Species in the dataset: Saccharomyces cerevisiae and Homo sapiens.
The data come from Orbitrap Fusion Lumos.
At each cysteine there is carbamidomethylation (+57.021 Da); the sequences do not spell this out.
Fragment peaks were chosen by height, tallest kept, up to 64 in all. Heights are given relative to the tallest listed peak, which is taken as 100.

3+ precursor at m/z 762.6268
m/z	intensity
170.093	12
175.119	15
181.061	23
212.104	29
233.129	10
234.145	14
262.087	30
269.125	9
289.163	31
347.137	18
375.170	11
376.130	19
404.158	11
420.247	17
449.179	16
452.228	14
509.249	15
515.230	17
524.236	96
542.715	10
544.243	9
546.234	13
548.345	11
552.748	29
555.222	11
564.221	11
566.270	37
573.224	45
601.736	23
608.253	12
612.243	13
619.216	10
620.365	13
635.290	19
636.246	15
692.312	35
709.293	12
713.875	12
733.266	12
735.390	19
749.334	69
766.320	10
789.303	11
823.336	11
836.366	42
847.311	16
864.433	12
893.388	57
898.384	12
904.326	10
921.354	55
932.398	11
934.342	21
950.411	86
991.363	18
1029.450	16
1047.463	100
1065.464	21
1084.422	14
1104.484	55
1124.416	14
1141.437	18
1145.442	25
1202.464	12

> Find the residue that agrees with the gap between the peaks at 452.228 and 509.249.
Taking the difference yields 57.021, in agreement with glycine (G), residue mass 57.021.

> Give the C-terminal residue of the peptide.
It is arginine (R).

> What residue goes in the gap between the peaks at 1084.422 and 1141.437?
gap=57.015; residue=glycine (G); residue mass=57.021

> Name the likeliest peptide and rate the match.
NM[+15.9949]GGPYGGGNYGPGGSGGS[+79.9663]GGYGGR
How sure: 0.99

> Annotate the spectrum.
175.119 -> y1; 212.104 -> int(GGP); 262.087 -> b2; 269.125 -> int(GPGG); 289.163 -> y3; 375.170 -> y9-H3PO4^2+; 376.130 -> b4; 452.228 -> y4; 509.249 -> y5; 524.236 -> y13-H3PO4^2+; 546.234 -> int(PYGGGN); 552.748 -> y14-H3PO4^2+; 564.221 -> y13-H2O^2+; 566.270 -> y6; 573.224 -> y13^2+; 601.736 -> y14^2+; 608.253 -> a6; 619.216 -> b6-NH3; 635.290 -> y7-H3PO4; 636.246 -> b6; 692.312 -> y8-H3PO4; 733.266 -> y7; 749.334 -> y9-H3PO4; 789.303 -> b9-H2O; 836.366 -> y10-H3PO4; 847.311 -> y9; 893.388 -> y11-H3PO4; 904.326 -> b10-NH3; 921.354 -> b10; 934.342 -> y10; 950.411 -> y12-H3PO4; 991.363 -> y11; 1047.463 -> y13-H3PO4; 1084.422 -> b11; 1104.484 -> y14-H3PO4; 1124.416 -> b12-NH3; 1141.437 -> b12; 1145.442 -> y13; 1202.464 -> y14

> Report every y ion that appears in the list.
y1, y3, y4, y5, y6, y7, y9, y10, y11, y13 and y14.

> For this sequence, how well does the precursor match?
m/z calculated: 762.6271. Resulting error: -0.3 ppm.

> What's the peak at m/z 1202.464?
m/z 1202.464 is identified as y14, representing the last 14 residues (GPGGSGGSGGYGGR), charge 1+.